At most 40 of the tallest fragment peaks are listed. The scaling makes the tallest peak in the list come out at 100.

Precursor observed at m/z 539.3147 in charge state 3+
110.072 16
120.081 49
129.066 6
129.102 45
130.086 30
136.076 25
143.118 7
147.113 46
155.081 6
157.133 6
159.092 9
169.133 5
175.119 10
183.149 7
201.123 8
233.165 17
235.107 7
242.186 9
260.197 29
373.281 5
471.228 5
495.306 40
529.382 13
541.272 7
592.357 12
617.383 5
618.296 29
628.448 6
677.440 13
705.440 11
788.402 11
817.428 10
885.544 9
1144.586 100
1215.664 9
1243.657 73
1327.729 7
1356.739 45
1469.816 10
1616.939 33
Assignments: 120.081 = imm F, 129.066 = internal-GA, 129.102 = y1-H2O, 130.086 = y1-NH3, 147.113 = y1, 242.186 = y2-H2O, 260.197 = y2, 373.281 = y3, 495.306 = y9++, 1144.586 = b11, 1215.664 = y12-NH3, 1243.657 = b12, 1356.739 = b13, 1469.816 = b14
Ranked matches:
1. RRAEGGFLGAEVILK | 90%
Calculated monoisotopic mass: 1614.9206 Da
Bonds covered: 5 of 14
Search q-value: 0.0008
Protein match: Aminomethyltransferase (LOC100824957, I1J202)
Protein positions: 302-316
Taxon: Brachypodium distachyon
Order taken from the database: R1-G6, F7-E11

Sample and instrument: The sample was obtained from Brachypodium distachyon. Sample conditions: material: leaf; health: healthy; extract: co-immunoprecipitation eluate, in-gel trypsin digest. The protease here was trypsin. Data were collected on Q Exactive HF. The software merged each recognised isotope cluster into one peak at charge 1.